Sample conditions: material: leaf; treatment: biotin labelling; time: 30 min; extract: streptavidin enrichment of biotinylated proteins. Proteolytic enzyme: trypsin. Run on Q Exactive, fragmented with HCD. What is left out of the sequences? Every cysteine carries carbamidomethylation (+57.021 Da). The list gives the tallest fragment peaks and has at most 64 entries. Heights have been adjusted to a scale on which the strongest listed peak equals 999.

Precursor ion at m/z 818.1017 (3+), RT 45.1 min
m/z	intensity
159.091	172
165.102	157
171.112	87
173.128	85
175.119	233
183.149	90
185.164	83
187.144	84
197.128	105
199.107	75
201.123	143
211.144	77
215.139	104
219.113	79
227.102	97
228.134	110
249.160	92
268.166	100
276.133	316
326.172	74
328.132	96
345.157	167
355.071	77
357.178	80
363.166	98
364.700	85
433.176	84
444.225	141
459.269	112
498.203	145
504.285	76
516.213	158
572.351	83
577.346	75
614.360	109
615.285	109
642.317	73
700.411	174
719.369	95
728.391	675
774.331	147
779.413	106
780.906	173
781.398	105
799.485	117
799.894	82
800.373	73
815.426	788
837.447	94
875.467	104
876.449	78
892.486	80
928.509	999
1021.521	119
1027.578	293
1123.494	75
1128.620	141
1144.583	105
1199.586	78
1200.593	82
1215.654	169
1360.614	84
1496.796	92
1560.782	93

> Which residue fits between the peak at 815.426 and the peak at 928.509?
Subtraction gives 113.083, which matches the residue mass of leucine or isoleucine (L/I) (113.084).

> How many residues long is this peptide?
22 residues.

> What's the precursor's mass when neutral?
2451.283 Da; that is (m/z − 1.00728) times 3.

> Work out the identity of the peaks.
175.12 y1+ +R; 728.39 y6+; 364.70 y6++; 815.43 y7+ +S; 928.51 y8+ +L; 1027.58 y9+ +V; 1128.62 y10+ +T; 1215.65 y11+ +S; 1560.78 y14+ +PTM(+15.99); 780.91 y14++; 837.45 y15++ +L; 276.13 b2+ +FQ; 363.17 b3+ +S; 779.41 b7+; 892.49 b8+ +L; 1496.80 y14-CH4SO+; 1144.58 y21-NH3++; 345.16 b3-H2O+; 444.23 b4-H2O+; 875.47 b8-NH3+; 171.11 internal VA; 173.13 internal TV-CO; 183.15 internal LP-CO; 199.11 internal PT; 201.12 internal TV; 211.14 internal LP; 219.11 internal AF; 227.10 internal PE; 326.17 internal PEV; 433.18 internal PTM(+15.99)S

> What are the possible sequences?
* FQSVVAFLPTM(+15.99)STVLSPEVVER: secure, 99%

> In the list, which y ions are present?
y1, y6, y7, y8, y9, y10, y11, y14 and y15.

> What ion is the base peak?
m/z 928.509: y8+, the last 8 residues (LSPEVVER), charge 1+.